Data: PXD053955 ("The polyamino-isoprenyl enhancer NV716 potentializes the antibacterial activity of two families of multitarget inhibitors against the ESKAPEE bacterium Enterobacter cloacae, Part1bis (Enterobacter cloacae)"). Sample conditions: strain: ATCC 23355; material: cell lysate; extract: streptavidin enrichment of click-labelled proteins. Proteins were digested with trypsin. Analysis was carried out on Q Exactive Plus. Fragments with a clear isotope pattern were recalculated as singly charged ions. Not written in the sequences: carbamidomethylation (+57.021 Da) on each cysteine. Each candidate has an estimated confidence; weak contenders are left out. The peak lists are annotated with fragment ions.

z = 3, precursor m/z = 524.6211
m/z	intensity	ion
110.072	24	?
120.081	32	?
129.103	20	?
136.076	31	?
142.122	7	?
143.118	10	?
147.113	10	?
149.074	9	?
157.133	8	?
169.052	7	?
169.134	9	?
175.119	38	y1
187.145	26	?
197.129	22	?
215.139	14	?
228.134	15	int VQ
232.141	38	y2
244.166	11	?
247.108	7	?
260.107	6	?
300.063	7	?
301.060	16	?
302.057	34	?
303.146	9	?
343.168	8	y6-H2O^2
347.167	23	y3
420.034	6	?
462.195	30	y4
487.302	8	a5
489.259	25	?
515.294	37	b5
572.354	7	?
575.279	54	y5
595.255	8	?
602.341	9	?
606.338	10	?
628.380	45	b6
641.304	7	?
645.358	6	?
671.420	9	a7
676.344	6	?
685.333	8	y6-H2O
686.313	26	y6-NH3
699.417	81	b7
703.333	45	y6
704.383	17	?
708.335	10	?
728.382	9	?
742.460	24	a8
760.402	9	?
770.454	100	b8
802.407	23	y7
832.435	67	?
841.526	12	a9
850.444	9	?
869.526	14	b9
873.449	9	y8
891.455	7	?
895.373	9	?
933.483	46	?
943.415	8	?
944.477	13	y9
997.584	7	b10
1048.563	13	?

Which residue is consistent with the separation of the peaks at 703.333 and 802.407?
The two peaks differ by 99.074; this matches valine (V), residue mass 99.068.

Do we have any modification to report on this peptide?
No reportable modification.

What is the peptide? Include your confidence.
RTGTVLAAVQLDDGR, probability 99%